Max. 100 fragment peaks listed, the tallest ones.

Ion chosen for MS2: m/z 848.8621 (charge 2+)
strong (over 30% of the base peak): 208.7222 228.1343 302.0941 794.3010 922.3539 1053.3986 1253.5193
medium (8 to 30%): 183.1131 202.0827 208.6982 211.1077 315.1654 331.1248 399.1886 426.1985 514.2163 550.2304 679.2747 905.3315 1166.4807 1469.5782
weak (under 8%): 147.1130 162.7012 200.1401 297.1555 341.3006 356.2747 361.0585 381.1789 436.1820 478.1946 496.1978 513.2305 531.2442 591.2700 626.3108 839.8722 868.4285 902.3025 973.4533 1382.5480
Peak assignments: y1 147.1130 | y3 436.1820 | y4 550.2304 | y5 679.2747 | y6 794.3010 | y7 922.3539 | y8 1053.3986 | y9 1166.4807 | y10 1253.5193 | y11 1382.5480 | y12 1469.5782 | b2 228.1343 | b3 315.1654 | b5 531.2442 | y7-NH3 905.3315 | b2-NH3 211.1077 | b3-H2O 297.1555 | b4-H2O 426.1985 | b5-H2O 513.2305 | b5-NH3 514.2163 | b6-H2O 626.3108 | a2 200.1401 | parent-H2O^2 839.8722 | internal NS 202.0827 | internal NSE 331.1248
Peptide candidates:
1. LNSESIMQDENC(+57.02)EK, 99%
Elemental formula: C66H109N19O29S2; Backbone bonds with an ion: 11 of 13; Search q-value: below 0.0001; Order not fixed by the main ion series: L1-N2, C12-E13

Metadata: Sample species: Arabidopsis thaliana. Proteins were cut into peptides with trypsin. MS2 spectra: HCD, acquired on Q Exactive HF.